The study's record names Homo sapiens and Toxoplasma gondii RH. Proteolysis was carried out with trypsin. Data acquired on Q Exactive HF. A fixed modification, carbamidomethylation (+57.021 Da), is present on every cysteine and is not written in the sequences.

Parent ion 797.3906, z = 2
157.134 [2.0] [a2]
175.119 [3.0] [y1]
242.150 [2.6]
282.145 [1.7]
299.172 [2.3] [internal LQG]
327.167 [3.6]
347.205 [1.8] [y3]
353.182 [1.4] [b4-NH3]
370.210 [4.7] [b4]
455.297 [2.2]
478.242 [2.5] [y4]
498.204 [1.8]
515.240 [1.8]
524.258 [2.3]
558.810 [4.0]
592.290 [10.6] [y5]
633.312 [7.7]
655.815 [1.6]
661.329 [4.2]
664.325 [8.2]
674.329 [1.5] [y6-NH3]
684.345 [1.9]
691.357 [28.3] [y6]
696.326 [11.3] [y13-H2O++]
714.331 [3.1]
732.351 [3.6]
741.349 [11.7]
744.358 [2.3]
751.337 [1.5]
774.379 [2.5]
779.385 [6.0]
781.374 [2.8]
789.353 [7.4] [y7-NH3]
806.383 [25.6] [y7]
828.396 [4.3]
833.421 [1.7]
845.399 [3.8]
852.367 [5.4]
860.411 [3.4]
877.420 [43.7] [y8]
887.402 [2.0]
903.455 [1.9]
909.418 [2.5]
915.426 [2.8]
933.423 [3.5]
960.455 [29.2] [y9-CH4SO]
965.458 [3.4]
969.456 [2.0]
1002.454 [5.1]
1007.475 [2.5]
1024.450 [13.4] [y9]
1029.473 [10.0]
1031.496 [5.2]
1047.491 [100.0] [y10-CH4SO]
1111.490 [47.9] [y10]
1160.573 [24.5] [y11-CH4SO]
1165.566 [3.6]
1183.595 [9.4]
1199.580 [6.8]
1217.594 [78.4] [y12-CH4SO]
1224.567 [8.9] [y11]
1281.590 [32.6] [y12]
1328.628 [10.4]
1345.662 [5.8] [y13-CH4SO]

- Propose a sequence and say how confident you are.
  ALQGLSM[+15.9949]ADVNMTAR
Reliability: near certain

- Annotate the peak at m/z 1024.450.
  m/z 1024.450 is due to y9, that is, the last 9 residues (MADVNMTAR), charge 1+.

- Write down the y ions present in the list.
  y1, y3, y4, y5, y6, y7, y8, y9, y10, y11 and y12.

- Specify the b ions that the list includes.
  b4.

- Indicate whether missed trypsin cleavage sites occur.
  It has none.